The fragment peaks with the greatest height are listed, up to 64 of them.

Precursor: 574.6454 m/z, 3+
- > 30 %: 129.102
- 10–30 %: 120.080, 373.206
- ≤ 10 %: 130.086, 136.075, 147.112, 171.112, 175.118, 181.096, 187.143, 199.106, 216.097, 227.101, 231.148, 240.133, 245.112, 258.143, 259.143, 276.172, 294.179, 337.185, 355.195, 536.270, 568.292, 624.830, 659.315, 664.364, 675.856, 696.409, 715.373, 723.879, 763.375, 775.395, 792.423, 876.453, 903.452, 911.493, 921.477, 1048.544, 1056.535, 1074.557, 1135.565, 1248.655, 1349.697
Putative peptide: FKPTLSQQQKYPEK - 0.99
Modified residues: none | Molecular formula: C79H124N20O23 | Precursor error: -0.3 ppm | Explained intensity: 75% | Bond coverage: 10 of 13 | Protein's organism: Bos taurus | Measured neutral mass: 1720.914 Da
Fragment annotation: 120.080 Imm-F | 129.102 y1-H2O | 130.086 y1-NH3 | 136.075 Imm-Y | 147.112 y1 | 258.143 y2-H2O | 259.143 b2-NH3 | 276.172 b2 | 294.179 b5²⁺ | 355.195 y3-H2O | 373.206 y3 | 536.270 y4 | 568.292 y9²⁺ | 624.830 y10²⁺ | 664.364 y5 | 715.373 b12-NH3²⁺ | 723.879 b12²⁺ | 775.395 y6-NH3 | 792.423 y6 | 903.452 y7-NH3 | 1048.544 y8 | 1135.565 y9 | 1248.655 y10 | 1349.697 b11

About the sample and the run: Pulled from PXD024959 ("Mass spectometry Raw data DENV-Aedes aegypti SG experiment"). Species listed for the study: Aedes aegypti and Dengue virus. For digestion, trypsin was used.